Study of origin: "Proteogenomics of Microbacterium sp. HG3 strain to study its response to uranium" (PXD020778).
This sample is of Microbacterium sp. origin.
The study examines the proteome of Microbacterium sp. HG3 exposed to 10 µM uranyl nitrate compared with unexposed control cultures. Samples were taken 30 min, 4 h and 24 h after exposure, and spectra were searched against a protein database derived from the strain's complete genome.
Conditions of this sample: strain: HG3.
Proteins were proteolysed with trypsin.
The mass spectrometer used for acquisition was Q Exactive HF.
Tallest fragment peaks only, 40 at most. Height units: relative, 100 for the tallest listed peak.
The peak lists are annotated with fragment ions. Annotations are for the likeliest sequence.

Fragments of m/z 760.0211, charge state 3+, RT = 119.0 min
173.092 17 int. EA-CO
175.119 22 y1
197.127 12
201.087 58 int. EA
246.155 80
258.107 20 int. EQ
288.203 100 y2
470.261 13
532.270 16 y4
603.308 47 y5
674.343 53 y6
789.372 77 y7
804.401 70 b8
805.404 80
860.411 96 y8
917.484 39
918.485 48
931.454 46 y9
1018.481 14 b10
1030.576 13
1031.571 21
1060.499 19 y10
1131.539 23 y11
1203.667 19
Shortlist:
- GASEQLFADVEAEAADAAEDLR (very high)
Molecular formula: C95H148N26O39
Theoretical neutral mass: 2277.0397 Da
Precursor error: +0.8 ppm
Matched intensity: 68%
Bond coverage: 12 of 21